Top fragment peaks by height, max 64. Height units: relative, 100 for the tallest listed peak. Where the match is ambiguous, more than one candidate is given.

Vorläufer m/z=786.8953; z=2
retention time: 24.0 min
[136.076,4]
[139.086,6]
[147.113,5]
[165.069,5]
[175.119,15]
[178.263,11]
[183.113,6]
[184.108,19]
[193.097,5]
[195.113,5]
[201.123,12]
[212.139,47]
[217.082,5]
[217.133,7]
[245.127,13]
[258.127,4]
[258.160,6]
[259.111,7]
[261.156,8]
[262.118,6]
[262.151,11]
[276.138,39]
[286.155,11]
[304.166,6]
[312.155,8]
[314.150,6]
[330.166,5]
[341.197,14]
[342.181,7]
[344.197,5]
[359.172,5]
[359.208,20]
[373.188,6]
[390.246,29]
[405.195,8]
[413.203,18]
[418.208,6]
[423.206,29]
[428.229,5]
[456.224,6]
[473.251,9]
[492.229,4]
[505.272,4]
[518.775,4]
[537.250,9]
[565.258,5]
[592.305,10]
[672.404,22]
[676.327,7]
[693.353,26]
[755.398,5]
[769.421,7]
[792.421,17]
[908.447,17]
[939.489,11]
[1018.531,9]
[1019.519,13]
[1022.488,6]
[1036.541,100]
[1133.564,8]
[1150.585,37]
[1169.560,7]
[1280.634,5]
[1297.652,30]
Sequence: M[Oxidation]KFNPFVTSDRSK
ID confidence: 99%
Cleavages seen: 10 of 12
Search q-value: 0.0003
Residues whose order the peaks leave open: M1-K2, R11-S12
Annotated peaks: 147.113 y1; 183.113 internal VT-H2O; 201.123 internal VT; 212.139 b2-CH4SO; 217.133 internal PF-CO; 245.127 internal PF; 258.127 b2-H2O; 259.111 b2-NH3; 262.118 internal FN; 276.138 b2; 344.197 internal PFV; 359.172 internal FNP; 359.208 b3-CH4SO; 390.246 y3; 405.195 b3-H2O; 423.206 b3; 473.251 b4-CH4SO; 505.272 y4; 518.775 y9 2+; 537.250 b4; 592.305 y5; 676.327 y6-NH3; 693.353 y6; 792.421 y7; 939.489 y8; 1018.531 y9-H2O; 1019.519 y9-NH3; 1036.541 y9; 1133.564 y10-NH3; 1150.585 y10; 1280.634 y11-NH3; 1297.652 y11

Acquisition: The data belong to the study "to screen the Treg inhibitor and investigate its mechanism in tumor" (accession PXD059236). Derived from Homo sapiens. Experimental condition: strain: HEK293T expressing RUNX1-Clu-Myc; genotype: overexpression of RUNX1-Clu-Myc; treatment: MG132 then Lanatoside C; dose: MG132 5 µM; time: MG132 1 h, then Lanatoside C 6 h. Cleaved with trypsin. Mass spectrometer Orbitrap Fusion Lumos, fragmentation HCD.